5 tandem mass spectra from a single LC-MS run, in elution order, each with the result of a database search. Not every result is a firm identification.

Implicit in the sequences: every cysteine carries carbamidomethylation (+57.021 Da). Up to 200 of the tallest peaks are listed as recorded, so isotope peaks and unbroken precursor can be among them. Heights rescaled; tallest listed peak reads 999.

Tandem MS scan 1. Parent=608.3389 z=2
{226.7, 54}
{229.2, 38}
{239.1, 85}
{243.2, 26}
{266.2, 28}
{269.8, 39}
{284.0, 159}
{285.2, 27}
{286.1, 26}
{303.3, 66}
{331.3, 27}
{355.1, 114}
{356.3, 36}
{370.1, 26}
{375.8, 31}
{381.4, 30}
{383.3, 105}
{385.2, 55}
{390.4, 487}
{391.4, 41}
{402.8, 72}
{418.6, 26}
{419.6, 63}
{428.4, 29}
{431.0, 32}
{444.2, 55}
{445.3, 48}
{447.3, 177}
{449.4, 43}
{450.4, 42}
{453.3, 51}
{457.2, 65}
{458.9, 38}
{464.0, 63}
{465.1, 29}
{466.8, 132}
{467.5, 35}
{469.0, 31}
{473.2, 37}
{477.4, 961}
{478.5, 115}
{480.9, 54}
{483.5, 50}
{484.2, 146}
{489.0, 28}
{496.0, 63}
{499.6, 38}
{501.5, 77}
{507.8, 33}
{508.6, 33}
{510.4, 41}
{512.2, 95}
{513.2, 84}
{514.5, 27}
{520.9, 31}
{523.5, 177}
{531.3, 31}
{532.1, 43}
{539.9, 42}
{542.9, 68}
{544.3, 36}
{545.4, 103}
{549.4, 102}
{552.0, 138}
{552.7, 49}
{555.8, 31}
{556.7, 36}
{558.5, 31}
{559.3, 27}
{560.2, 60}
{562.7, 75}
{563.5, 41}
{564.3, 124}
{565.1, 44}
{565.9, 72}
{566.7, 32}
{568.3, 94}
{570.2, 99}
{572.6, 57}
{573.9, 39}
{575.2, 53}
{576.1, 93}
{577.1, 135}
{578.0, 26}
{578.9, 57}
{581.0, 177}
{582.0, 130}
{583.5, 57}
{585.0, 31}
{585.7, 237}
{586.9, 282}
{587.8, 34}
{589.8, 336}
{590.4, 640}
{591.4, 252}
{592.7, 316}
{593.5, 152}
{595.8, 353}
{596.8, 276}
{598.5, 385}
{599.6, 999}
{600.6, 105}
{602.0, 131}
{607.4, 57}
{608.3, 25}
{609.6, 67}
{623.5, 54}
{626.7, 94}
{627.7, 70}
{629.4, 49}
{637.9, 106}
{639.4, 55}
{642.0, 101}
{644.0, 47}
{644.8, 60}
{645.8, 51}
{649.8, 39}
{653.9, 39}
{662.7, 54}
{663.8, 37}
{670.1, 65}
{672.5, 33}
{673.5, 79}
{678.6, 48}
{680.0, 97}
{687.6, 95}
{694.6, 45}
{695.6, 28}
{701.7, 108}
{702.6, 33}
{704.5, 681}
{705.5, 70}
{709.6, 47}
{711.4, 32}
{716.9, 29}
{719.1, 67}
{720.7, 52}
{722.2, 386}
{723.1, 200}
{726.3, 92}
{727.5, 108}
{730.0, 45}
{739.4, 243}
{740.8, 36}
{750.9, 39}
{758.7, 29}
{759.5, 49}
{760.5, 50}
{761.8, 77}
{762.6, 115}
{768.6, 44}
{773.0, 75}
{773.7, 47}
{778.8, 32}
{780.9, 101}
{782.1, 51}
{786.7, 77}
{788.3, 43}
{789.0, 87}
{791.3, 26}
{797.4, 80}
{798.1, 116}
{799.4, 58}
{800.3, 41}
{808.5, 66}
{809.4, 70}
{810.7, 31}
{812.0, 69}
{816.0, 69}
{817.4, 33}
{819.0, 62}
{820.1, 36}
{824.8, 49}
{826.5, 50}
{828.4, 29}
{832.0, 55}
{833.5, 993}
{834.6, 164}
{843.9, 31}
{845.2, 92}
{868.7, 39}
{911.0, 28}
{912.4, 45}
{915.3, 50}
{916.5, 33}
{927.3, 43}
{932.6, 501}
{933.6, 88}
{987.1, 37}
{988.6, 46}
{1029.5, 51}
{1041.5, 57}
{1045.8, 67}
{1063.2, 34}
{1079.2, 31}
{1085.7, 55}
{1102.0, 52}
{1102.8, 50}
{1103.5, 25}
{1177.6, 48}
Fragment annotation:
y2	303.3
y3	390.4
y4	477.4
y5	590.4
y6	704.5
y7	833.5
y8	932.6
y8^2	466.8
y9^2	523.5
y10^2	552.0
b3	284.0
b4	383.3
b5	512.2
b7	739.4
b8	826.5
precursor-H2O^2	599.6
y3+i	391.4
y4+i	478.5
y5+i	591.4
y6+i	705.5
y7+i	834.6
y8+i	933.6
Interpretation: IGLVENLSSQR (prob. 0.99)
Mods: none | Elemental formula: C51H90N16O18 | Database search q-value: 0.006 | Protein match: Fe-S metabolism associated domain-containing protein (RL1380, Q1MJI3) | Protein positions: 114-124 | Protein's organism: Rhizobium johnstonii | Measured neutral mass: 1214.663 Da | Residues the ladder does not order: Q10-R11

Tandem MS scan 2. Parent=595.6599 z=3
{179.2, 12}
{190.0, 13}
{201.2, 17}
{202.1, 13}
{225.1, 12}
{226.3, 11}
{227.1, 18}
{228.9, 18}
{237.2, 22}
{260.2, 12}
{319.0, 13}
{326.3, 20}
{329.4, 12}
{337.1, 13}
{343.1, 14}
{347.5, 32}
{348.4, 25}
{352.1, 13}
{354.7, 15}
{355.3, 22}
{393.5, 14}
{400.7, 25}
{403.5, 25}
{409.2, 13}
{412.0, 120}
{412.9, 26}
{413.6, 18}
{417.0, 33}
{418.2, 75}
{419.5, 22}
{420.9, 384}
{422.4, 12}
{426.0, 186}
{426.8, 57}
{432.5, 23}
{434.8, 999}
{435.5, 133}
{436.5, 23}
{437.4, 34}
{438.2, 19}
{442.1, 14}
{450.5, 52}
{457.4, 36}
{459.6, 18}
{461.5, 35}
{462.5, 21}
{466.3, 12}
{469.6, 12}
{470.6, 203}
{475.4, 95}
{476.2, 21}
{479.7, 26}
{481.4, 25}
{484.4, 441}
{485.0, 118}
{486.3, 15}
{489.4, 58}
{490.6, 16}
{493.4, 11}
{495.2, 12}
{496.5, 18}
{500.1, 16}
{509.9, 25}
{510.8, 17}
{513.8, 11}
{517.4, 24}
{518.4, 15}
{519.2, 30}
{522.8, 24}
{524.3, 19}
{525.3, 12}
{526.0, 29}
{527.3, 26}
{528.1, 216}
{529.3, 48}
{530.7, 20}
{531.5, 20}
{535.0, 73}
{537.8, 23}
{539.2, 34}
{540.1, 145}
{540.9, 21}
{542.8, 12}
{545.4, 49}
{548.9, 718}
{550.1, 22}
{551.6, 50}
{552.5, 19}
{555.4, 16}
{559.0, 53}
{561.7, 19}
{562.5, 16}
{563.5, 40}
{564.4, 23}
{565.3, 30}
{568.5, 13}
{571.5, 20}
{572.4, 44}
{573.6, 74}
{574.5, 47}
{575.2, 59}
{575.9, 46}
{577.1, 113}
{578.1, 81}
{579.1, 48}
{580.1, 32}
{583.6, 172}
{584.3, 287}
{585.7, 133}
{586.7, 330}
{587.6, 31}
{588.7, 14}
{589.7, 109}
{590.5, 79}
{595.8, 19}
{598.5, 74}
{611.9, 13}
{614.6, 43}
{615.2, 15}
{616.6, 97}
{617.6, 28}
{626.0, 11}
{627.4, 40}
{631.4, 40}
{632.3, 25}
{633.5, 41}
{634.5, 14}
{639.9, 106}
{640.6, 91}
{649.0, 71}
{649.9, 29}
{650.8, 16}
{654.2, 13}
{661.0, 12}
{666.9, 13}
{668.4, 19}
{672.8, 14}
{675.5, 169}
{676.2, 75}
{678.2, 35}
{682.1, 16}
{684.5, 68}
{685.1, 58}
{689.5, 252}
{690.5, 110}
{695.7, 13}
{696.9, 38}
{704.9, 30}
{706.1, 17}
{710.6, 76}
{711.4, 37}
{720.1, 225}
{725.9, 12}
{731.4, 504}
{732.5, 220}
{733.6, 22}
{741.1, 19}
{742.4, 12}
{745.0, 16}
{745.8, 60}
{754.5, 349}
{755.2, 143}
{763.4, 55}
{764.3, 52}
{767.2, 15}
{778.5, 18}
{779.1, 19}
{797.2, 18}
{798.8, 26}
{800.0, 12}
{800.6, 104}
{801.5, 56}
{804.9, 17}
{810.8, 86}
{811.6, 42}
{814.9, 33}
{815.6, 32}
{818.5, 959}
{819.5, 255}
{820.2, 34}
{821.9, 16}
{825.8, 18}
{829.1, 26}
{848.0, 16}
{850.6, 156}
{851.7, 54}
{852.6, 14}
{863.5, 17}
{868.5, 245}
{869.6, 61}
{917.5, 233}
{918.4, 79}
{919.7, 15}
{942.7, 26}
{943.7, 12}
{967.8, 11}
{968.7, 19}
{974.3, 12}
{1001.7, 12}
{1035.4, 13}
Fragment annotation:
y4	418.2
y5	489.4
y7	689.5
y8	818.5
y9	917.5
y10^2	528.1
y11^2	585.7
b4	545.4
b6	731.4
b7	868.5
b7^2	434.8
b8^2	484.4
b9^2	548.9
b13^2	720.1
y6-H2O	572.4
b8-H2O^2	475.4
b11-H2O^2	639.9
b12-H2O^2	675.5
b14-H2O^2	754.5
y5+i	490.6
y7+i	690.5
b6+i	732.5
y8+i	819.5
b7+i	869.6
y9+i	918.4
Interpretation: RFQLADHVEVTAASLK (prob. 0.99)
Mods: none | Elemental formula: C79H129N23O24 | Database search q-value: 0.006 | Protein match: Heat shock protein A (ibpA, Q1MBV5) | Protein positions: 100-115 | Protein's organism: Rhizobium johnstonii | Measured neutral mass: 1783.958 Da | Residues the ladder does not order: R1-L4, V10-T11, S14-K16

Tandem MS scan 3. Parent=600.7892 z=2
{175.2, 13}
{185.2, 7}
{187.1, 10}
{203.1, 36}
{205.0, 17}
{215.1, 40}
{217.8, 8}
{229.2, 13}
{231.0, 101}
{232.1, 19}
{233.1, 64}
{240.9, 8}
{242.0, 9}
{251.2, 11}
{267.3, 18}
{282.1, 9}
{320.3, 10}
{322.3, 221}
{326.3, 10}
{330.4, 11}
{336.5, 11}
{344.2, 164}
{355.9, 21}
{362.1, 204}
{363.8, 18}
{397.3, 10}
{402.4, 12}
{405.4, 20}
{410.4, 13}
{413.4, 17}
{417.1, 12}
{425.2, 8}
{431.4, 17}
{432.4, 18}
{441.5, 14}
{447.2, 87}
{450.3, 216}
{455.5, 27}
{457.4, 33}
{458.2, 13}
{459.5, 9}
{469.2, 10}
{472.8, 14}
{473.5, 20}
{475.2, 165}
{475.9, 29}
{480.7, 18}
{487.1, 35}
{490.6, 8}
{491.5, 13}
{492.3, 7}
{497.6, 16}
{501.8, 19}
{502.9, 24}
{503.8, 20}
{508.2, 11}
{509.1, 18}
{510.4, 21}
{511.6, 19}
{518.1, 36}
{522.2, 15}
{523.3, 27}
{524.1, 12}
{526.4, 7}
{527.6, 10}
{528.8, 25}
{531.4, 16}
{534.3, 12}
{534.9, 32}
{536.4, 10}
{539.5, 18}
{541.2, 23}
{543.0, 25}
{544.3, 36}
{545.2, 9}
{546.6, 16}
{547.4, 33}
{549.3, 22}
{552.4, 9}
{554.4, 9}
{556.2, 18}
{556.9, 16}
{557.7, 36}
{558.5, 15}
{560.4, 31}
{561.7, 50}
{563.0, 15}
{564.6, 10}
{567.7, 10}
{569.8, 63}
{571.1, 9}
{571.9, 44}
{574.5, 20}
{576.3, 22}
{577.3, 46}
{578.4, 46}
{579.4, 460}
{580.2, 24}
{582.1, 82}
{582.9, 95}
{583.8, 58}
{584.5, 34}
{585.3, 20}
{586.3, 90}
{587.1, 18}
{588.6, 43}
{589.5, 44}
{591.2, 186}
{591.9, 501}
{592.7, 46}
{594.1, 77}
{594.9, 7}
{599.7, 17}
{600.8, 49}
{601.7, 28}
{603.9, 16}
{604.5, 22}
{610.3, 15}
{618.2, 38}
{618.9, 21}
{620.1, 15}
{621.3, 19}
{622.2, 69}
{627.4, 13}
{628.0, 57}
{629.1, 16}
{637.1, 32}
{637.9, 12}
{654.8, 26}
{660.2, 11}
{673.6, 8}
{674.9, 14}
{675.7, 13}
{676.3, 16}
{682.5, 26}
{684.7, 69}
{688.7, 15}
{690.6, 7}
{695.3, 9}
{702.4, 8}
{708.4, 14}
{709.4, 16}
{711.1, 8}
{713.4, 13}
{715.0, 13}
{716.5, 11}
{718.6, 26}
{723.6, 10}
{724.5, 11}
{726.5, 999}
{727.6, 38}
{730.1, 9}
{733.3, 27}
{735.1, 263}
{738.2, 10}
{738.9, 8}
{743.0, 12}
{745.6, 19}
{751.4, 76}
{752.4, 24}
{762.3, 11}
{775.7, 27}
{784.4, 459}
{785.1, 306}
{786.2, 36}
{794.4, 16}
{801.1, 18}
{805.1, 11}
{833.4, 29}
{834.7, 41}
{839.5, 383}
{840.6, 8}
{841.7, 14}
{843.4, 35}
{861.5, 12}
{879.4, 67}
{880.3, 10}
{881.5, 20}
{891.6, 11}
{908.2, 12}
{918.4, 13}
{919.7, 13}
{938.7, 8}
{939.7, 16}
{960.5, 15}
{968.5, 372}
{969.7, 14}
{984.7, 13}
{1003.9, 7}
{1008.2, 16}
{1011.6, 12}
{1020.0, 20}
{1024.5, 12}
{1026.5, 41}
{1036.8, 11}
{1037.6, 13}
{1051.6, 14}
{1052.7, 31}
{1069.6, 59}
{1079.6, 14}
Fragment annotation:
y2	322.3
y3	450.3
y4	579.4
y5	726.5
y6	839.5
y7	968.5
y8	1069.6
b2	233.1
b3	362.1
b4	475.2
b5	622.2
b6	751.4
b7	879.4
b8	1026.5
b2-H2O	215.1
b3-H2O	344.2
b6-H2O	733.3
a4	447.2
precursor-H2O^2	591.9
y4+i	580.2
y5+i	727.6
b6+i	752.4
y6+i	840.6
b7+i	880.3
y7+i	969.7
Interpretation: MTEIFEQFR (prob. 0.98)
Mods: none | Elemental formula: C54H81N13O16S | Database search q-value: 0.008 | Protein match: Phasin family protein (pRL100120, Q1M830) | Protein positions: 124-132 | Protein's organism: Rhizobium johnstonii | Measured neutral mass: 1199.564 Da | Residues the ladder does not order: none

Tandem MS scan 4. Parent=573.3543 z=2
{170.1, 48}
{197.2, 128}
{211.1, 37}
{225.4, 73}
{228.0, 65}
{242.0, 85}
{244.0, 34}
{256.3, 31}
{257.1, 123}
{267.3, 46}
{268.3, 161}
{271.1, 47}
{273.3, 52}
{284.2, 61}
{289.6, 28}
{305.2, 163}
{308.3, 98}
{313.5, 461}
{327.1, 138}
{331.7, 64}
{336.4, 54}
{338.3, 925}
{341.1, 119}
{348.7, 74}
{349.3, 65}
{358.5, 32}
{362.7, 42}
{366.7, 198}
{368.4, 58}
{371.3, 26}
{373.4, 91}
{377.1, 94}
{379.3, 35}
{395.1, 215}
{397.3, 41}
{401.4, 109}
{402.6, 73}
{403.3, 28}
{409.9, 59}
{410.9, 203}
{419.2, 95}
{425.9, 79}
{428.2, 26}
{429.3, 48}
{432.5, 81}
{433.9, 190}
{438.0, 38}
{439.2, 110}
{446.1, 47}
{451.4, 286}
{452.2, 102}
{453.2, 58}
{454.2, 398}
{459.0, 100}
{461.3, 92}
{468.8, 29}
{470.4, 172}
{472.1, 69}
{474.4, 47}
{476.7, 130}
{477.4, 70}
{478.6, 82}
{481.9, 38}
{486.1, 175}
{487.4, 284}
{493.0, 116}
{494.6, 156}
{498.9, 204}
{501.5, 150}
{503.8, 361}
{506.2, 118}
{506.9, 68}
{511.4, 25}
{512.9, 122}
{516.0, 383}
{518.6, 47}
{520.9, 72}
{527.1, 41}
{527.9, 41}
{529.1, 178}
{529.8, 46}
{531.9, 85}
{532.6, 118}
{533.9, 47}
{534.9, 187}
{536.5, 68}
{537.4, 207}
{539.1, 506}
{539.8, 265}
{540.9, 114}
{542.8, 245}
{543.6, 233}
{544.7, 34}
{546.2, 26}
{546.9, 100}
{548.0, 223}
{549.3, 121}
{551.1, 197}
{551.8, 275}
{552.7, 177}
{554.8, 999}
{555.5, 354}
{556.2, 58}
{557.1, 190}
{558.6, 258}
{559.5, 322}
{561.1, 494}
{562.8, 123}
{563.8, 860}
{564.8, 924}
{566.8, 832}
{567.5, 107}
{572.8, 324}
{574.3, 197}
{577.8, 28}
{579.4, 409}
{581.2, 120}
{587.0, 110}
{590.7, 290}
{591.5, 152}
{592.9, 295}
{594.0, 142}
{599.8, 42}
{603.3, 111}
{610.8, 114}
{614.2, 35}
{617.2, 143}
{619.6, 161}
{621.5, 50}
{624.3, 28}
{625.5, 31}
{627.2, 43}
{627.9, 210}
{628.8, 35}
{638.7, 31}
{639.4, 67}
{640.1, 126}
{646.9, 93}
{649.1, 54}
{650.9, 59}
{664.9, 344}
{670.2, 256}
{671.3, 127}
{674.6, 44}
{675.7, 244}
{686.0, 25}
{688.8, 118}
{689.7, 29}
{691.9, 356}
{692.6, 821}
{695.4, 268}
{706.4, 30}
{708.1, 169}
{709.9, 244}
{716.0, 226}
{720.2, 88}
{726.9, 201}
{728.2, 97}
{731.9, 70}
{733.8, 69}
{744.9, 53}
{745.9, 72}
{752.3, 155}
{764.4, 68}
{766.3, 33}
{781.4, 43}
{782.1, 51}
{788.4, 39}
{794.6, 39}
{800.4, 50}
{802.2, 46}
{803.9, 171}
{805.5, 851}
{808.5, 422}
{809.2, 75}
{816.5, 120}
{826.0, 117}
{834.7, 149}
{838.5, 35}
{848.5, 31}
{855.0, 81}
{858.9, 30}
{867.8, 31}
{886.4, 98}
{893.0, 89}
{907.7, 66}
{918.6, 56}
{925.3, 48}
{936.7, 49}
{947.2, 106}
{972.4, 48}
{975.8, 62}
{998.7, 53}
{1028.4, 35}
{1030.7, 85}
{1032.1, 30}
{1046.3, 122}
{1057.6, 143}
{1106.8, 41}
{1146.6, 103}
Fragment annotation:
y2	338.3
y3	451.4
y4	579.4
y5	692.6
y6	805.5
y8	975.8
b3	242.0
b4	341.1
b5	454.2
b6	567.5
b7	695.4
b8	808.5
precursor-H2O^2	564.8
Interpretation: IGAVIIQLYR (prob. 0.65); or anything else (prob. 0.35)
Measured neutral mass: 1144.694 Da

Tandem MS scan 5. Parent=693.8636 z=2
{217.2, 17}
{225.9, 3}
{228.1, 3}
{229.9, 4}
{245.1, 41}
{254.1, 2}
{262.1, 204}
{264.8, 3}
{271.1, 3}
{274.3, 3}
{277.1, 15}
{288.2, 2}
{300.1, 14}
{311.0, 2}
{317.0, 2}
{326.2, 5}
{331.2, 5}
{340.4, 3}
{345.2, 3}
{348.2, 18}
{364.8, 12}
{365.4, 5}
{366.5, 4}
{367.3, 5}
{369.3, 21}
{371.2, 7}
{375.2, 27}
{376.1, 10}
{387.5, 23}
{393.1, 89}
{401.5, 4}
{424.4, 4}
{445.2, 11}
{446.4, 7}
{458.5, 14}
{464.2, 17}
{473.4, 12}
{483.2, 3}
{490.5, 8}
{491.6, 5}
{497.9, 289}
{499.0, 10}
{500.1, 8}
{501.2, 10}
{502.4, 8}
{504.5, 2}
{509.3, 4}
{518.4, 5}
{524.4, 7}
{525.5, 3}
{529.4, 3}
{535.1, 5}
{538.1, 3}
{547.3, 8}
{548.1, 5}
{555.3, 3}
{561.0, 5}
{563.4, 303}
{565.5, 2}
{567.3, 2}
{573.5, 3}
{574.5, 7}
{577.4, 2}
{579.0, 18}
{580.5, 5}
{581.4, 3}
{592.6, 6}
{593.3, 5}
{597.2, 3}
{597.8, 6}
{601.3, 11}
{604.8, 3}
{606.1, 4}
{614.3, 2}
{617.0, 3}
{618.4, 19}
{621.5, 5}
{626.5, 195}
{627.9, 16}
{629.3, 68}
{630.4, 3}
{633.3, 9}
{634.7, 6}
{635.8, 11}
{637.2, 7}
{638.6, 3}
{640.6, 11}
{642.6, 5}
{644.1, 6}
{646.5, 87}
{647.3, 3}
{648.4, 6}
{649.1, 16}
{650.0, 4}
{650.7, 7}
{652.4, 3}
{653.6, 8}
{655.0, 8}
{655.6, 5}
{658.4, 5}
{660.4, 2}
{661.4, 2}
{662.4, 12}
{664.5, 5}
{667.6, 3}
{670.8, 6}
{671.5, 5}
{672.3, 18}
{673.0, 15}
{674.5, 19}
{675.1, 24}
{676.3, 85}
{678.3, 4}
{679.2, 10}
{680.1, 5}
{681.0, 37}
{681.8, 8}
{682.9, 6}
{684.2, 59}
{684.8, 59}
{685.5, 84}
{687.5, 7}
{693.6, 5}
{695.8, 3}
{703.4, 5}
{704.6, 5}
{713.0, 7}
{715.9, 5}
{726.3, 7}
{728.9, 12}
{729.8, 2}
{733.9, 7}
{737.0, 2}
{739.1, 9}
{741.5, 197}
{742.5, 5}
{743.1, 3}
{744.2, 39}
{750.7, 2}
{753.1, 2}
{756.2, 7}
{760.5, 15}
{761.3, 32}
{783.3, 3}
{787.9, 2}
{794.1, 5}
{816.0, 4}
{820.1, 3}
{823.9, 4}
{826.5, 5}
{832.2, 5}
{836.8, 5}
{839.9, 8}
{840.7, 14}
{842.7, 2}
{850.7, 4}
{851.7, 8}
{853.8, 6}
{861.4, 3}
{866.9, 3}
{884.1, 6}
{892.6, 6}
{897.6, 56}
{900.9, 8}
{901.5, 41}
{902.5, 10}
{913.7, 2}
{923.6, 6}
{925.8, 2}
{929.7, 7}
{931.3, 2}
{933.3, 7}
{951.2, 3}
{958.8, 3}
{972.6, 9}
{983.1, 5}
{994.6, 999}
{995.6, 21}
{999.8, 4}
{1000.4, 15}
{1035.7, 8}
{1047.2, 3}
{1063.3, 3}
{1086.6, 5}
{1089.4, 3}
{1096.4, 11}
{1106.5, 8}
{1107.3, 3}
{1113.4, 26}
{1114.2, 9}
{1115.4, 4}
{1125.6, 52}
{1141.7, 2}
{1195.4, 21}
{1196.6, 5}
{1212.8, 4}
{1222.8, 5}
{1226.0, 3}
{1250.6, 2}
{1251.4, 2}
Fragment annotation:
y3	387.5
y6	626.5
y7	741.5
y9	897.6
y10	994.6
y10^2	497.9
y11	1125.6
y11^2	563.4
b2	262.1
b3	393.1
b6	646.5
b7	761.3
b11	1113.4
y3-H2O	369.3
b2-NH3	245.1
b3-H2O	375.2
b6-NH3	629.3
b7-NH3	744.2
a9	901.5
precursor-H2O^2	684.8
b6-NH3+i	630.4
b6+i	647.3
y7+i	742.5
y10+i	995.6
Interpretation: FNMPGVDPAALVR (prob. 0.98)
Mods: none | Elemental formula: C62H99N17O17S | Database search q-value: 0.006 | Protein match: Phasin family protein (pRL100120, Q1M830) | Protein positions: 23-35 | Protein's organism: Rhizobium johnstonii | Measured neutral mass: 1385.713 Da | Residues the ladder does not order: F1-N2, G5-V6, P8-A10, V12-R13

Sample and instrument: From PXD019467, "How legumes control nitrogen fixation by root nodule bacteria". Organism of origin: Rhizobium johnstonii 3841. The study compares the proteome of Rhizobium leguminosarum bv. viciae 3841 bacteroids isolated from pea root nodules with free-living cells, to support building a core metabolic model of bacteroid metabolism. Unlabelled bacteroids were mixed with 15N-labelled free-living cells in equal protein amounts (three replicates), separated by SDS-PAGE into gel slices, and each slice was analysed by LC-MS/MS. Enzyme used for proteolysis: trypsin. Tandem mass spectra were obtained on LTQ Orbitrap by means of CID fragmentation. Fragments were measured at unit resolution, so match them within 0.5 m/z.